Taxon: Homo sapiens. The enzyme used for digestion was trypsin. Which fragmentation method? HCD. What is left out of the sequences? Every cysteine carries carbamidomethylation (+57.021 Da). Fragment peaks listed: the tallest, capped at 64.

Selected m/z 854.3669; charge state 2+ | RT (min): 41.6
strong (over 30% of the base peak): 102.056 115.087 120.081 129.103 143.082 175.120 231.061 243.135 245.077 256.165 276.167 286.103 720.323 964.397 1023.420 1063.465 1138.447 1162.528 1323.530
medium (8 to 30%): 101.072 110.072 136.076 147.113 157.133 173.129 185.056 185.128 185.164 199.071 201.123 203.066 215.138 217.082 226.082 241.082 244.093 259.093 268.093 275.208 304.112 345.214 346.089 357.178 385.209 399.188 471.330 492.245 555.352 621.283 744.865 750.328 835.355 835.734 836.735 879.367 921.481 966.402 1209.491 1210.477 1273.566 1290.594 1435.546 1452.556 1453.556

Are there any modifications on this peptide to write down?
Yes, list carbamylation on the N-terminus.

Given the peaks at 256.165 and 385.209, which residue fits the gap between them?
Observed 129.044, residue mass 129.043, matched to glutamate (E).

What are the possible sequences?
1. [+43.0058]-VIENADGSEEETDTR (99%)

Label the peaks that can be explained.
175.120 → y(1)+ +R
276.167 → y(2)+ +T
492.245 → y(4)+ +TD
621.283 → y(5)+ +E
750.328 → y(6)+ +E
879.367 → y(7)+ +E
966.402 → y(8)+ +S
1023.420 → y(9)+ +G
1138.447 → y(10)+ +D
1209.491 → y(11)+ +A
1323.530 → y(12)+ +N
1452.556 → y(13)+ +E
143.082 → b(1)+ +[+43.0058]-V
256.165 → b(2)+ +I
385.209 → b(3)+ +E
1435.546 → y(13)-NH3+
115.087 → a(1)+
244.093 → int(ADG)
357.178 → int(IEN)
102.056 → imm. E
1453.556 → y(13)+ isotope

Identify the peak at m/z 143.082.
Ion b(1)+ is the peak at m/z 143.082: the first residue (V), charge 1+.